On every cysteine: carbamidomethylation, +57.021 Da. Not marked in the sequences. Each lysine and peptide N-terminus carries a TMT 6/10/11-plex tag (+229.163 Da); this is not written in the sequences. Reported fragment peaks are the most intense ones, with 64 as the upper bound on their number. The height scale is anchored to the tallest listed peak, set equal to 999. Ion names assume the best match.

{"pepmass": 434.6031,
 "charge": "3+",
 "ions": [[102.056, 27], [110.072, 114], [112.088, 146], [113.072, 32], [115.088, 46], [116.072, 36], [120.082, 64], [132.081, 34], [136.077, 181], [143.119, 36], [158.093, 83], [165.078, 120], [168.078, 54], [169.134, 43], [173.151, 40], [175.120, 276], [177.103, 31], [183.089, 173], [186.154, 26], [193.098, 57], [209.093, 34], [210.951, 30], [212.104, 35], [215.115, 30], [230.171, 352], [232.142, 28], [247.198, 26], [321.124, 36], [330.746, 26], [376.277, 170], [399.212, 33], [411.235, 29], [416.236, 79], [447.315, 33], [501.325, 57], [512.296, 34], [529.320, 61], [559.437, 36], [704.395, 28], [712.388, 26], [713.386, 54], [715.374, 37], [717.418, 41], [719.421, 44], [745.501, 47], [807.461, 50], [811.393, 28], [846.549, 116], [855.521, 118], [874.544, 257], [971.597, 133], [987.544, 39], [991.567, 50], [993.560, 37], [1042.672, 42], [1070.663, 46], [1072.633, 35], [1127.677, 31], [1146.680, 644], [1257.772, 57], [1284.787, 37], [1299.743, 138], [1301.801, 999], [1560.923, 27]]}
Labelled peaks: 175.120 -> y1, 232.142 -> y2, 715.374 -> y7, 745.501 -> b3, 874.544 -> b4, 971.597 -> b5, 1070.663 -> b6, 1127.677 -> b7, 158.093 -> y1-NH3, 215.115 -> y2-NH3, 411.235 -> y4-NH3, 559.437 -> a1, 846.549 -> a4, 1042.672 -> a6, 1301.801 -> precursor, 102.056 -> E immonium, 112.088 -> R-NH3 immonium, 230.171 -> cleaved tag
Best hit: KTGEPVGR (secure)
Calculated mass: 1300.7869 Da; Mass error: +0.5 ppm; Explained intensity: 46%; Cleavages seen: 6 of 7; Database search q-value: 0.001; From protein: Glycerol kinase (glpK, Q0K8S6); Residues the ladder does not order: T2-G3

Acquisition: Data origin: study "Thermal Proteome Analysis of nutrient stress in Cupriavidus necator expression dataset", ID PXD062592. Derived from Cupriavidus necator H16. Recorded for this sample: strain: H16; material: cells. Protease for the digest: trypsin. The measurements were made on Q Exactive. Fragment m/z values are singly charged equivalents where a charge could be assigned, and as recorded otherwise.